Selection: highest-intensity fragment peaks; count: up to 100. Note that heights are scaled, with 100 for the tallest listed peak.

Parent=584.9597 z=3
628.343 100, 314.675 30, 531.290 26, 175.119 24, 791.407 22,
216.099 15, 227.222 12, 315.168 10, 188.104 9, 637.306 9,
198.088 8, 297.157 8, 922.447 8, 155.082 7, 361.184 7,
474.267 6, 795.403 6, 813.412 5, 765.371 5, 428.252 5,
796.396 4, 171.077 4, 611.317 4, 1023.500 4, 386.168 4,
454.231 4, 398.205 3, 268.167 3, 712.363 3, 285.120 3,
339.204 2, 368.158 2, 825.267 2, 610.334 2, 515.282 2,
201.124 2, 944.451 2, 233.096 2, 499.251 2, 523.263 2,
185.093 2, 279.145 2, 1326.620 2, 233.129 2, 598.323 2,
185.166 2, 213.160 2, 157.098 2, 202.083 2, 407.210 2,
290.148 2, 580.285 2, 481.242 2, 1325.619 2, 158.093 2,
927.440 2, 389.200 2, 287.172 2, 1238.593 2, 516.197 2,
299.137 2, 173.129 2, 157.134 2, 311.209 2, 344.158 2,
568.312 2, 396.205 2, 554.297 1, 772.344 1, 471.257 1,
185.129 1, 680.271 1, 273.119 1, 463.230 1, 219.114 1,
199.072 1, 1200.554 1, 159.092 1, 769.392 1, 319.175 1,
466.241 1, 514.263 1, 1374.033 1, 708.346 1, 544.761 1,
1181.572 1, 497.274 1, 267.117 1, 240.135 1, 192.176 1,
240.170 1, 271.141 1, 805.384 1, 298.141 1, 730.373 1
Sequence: NTVLSGGTTMYPGIADR [99%]
Formula: C74H121N21O26S; Cleavage: one end was not made by the enzyme; Order not shown by the fragments: N1-T2, G7-T8
Fragment assignments:
175.119 y1
290.148 y2
361.184 y3
474.267 y4
531.290 y5
628.343 y6
314.675 y6++
791.407 y7
396.205 y7++
922.447 y8
1023.500 y9
1181.572 y11
1238.593 y12
1325.619 y13
769.392 y15++
216.099 b2
315.168 b3
428.252 b4
515.282 b5
730.373 b8
158.093 y1-NH3
273.119 y2-NH3
344.158 y3-NH3
514.263 y5-NH3
610.334 y6-H2O
198.088 b2-H2O
199.072 b2-NH3
297.157 b3-H2O
298.141 b3-NH3
497.274 b5-H2O
554.297 b6-H2O
611.317 b7-H2O
712.363 b8-H2O
813.412 b9-H2O
944.451 b10-H2O
188.104 a2
287.172 a3
155.082 int. PG
157.134 int. IA-CO
173.129 int. TV-CO
185.129 int. IA
185.166 int. VL-CO
201.124 int. TV
202.083 int. SGG
213.160 int. VL
233.096 int. TM
268.167 int. PGI
339.204 int. PGIA
454.231 int. PGIAD
1326.620 y13 iso1

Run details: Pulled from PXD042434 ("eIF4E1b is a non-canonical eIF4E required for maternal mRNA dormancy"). The sample was prepared from Danio rerio. Digestion enzyme: trypsin. Peptides were fragmented with HCD.